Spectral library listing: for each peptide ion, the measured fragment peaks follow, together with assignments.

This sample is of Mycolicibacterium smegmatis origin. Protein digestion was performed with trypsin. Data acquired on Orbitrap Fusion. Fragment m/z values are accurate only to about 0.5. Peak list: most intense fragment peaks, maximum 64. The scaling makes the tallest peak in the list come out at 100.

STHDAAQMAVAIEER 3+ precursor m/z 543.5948
129.12 (100)
130.17 (36)
136.10 (17)
143.16 (15)
147.15 (26)
157.11 (24) "y_1-H2O"
158.05 (14)
159.02 (11)
171.04 (17)
173.11 (14)
175.11 (47) "y_1"
183.01 (12)
185.15 (20)
186.11 (14)
187.19 (16)
199.25 (11)
201.16 (21)
204.20 (48)
209.20 (12)
230.08 (11)
301.99 (13)
303.11 (16)
304.14 (28) "y_2"
312.84 (11)
317.24 (19)
347.36 (12) "b_7-H2O++"
355.29 (12)
357.05 (12)
368.21 (14)
386.25 (19)
421.75 (11) "b_8++"
433.25 (20) "y_3"
444.07 (11)
456.08 (12)
466.16 (19)
476.37 (18)
486.45 (12)
503.12 (13)
512.41 (22)
538.15 (16)
546.30 (18) "y_4"
557.40 (23)
559.25 (19) "y_10++"
583.24 (20) "b_6"
586.84 (22)
593.51 (21)
600.19 (18)
617.40 (48) "y_5"
643.18 (30)
650.35 (17)
657.05 (12)
690.45 (11)
707.39 (13)
711.37 (45) "b_7"
716.44 (49) "y_6"
717.39 (25) "y_6 13C"
782.50 (14)
783.58 (10)
787.40 (20) "y_7"
788.38 (11) "y_7 13C"
811.46 (17)
842.38 (14) "b_8"
886.46 (39)
973.51 (32)
Match confidence: 99%